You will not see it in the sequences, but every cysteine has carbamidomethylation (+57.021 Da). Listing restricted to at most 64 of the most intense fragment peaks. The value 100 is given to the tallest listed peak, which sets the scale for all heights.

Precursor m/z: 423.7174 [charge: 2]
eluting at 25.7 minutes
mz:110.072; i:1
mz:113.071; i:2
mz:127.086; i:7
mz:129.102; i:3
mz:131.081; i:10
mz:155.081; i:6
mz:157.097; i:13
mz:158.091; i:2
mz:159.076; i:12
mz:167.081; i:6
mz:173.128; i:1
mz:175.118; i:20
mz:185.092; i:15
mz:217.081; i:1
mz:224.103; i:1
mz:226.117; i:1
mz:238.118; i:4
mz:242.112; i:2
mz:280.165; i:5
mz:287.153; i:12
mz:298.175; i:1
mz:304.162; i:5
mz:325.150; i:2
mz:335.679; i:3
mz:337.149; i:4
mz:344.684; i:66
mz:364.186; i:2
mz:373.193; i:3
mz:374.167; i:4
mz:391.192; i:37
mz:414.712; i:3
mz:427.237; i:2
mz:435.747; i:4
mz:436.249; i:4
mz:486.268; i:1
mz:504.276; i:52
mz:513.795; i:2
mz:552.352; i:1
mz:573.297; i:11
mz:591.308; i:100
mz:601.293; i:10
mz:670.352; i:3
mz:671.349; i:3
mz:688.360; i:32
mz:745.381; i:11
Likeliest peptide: TGPSLSER
Chance of being right: 0.99
PTMs: none
Molecular formula: C34H59N11O14
Calculated monoisotopic mass: 845.4243 Da
Organism: Homo sapiens
Precursor neutral mass: 845.420 Da
Stretches of unproven order: none
Identified fragments: y_1 = 175.118 | y_2 = 304.162 | y_3 = 391.192 | y_4 = 504.276 | y_5 = 591.308 | y_6 = 688.360 | y_6^2 = 344.684 | y_7 = 745.381 | y_7^2 = 373.193 | b_2 = 159.076 | y_1-17 = 158.091 | y_3-17 = 374.167 | y_4-18 = 486.268 | y_5-18 = 573.297 | y_5-18^2 = 287.153 | y_6-18 = 670.352 | y_6-18^2 = 335.679 | y_7-18^2 = 364.186 | b_3-18 = 238.118 | b_4-18 = 325.150 | a_2 = 131.081 | precursor-18^2 = 414.712 | internal GP-28 = 127.086 | internal GP = 155.081 | internal PS-28 = 157.097 | internal PS-18 = 167.081 | internal PS = 185.092 | internal SE = 217.081 | internal GPS-18 = 224.103 | internal GPS = 242.112 | internal PSL-18 = 280.165 | internal PSL = 298.175

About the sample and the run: In terms of species, the sample is from Homo sapiens. Digested with trypsin. The method of fragmentation was HCD.